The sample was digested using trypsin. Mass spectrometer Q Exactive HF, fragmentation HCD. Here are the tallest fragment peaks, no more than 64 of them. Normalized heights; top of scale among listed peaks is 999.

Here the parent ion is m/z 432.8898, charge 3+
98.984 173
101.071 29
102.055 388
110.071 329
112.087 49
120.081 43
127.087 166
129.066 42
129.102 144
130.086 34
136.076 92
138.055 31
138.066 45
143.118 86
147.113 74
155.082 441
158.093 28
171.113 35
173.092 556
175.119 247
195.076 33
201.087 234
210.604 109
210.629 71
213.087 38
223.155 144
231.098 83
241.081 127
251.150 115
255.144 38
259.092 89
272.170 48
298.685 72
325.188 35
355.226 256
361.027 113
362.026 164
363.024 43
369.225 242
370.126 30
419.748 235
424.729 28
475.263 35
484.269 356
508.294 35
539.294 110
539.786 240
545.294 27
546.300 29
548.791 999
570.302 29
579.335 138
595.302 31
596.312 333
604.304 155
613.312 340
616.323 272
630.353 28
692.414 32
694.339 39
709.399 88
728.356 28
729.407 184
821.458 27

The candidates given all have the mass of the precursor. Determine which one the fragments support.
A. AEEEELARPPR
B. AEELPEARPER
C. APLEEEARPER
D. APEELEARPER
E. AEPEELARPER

Option A. b and y ions matched in the spectrum: 10 for A, 5 for B, 2 for C, 2 for D and 4 for E.

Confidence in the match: 99%
Peaks accounted for:
102.055  immonium E
112.087  immonium R-NH3
158.093  y1-NH3
173.092  a2
175.119  y1
201.087  b2
231.098  int. EE-CO
241.081  int. EE-H2O
255.144  y2-NH3
259.092  int. EE
272.170  y2
298.685  y5²⁺
355.226  y6²⁺
369.225  y3
419.748  y7²⁺
475.263  y8-H2O²⁺
484.269  y8²⁺
508.294  y4-NH3
539.786  y9-H2O²⁺
548.791  y9²⁺
579.335  y5-NH3
604.304  y10-H2O²⁺
613.312  y10²⁺
692.414  y6-NH3
821.458  y7-NH3